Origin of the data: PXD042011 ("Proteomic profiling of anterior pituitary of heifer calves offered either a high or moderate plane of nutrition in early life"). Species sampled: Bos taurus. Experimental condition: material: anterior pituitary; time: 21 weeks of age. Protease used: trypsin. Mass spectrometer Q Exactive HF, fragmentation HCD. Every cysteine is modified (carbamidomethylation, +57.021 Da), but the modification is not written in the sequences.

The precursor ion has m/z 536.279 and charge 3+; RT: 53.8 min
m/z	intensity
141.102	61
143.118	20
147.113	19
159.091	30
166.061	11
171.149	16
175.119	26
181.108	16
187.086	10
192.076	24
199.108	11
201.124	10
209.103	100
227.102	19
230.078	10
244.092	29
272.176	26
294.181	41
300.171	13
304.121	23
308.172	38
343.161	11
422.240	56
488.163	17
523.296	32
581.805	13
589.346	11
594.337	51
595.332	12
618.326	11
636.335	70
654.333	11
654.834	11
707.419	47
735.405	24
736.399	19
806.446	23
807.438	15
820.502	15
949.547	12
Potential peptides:
* IWDNEEILAGYKR (99%)
Formula: C73H111N19O22; Calculated monoisotopic mass: 1605.8151 Da; Share of listed intensity explained: 29%; Bond coverage: 7 of 12; Order not fixed by the main ion series: I1-W2, D3-E5, G10-K12
Identified fragments:
y1	175.119
y4	523.296
y5	594.337
y6	707.419
y7	820.502
y8	949.547
y11++	654.333
b2	300.171
a2	272.176
DNEE internal	488.163
W immonium	159.091
y11++ iso1	654.834
Probably co-isolated: AHVGKPAPEFQATAVVDGAFK, charge 4, m/z 535.78; its peaks: y1 147.113, b2 209.103, y2 294.181, b3 308.172, y4 422.240, y6 636.335, y7 735.405, y8 806.446